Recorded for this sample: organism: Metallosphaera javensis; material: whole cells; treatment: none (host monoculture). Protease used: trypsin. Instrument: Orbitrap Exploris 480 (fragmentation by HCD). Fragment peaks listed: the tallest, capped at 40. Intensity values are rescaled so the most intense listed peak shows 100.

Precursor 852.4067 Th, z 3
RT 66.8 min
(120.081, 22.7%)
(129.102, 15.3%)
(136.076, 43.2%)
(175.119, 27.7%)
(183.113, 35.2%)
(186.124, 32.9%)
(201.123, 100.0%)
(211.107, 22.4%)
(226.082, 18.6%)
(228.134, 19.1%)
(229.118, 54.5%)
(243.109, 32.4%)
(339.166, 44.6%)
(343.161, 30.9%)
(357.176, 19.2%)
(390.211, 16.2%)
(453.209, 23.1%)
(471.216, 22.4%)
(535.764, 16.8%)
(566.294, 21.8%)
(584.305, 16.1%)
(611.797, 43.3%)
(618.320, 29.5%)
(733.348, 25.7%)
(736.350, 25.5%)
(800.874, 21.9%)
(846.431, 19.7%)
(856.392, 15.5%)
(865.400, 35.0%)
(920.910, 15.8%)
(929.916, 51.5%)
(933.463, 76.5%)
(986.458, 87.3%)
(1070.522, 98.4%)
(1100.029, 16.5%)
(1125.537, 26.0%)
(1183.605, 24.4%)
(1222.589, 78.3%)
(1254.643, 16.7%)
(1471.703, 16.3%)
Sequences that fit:
1. EVQNILEEEGC(cam)AIHSIDEVAS(fo)GK [85%]
Mods: carbamidomethylation on C11 and formylation on S21 | Bond coverage: 15 of 22 | Neutral mass: 2554.198 Da | Residues whose order the peaks leave open: E1-V2, G10-C11, E18-K23
Ion assignments:
- y1-H2O+, 129.102
- y2-H2O+, 186.124
- a2+, 201.123
- b2-H2O+, 211.107
- VQ internal, 228.134
- b2+, 229.118
- QN internal, 243.109
- b3-H2O+, 339.166
- b3+, 357.176
- b4-H2O+, 453.209
- b4+, 471.216
- y10++, 535.764
- b5-H2O+, 566.294
- b5+, 584.305
- y6+, 618.320
- y7+, 733.348
- y14++, 736.350
- y15++, 800.874
- y8+, 846.431
- y16-H2O++, 856.392
- y16++, 865.400
- y17-H2O++, 920.910
- y17++, 929.916
- y9+, 933.463
- y18++, 986.458
- y10+, 1070.522
- y20++, 1100.029
- y11+, 1183.605
- y12+, 1254.643
- y14+, 1471.703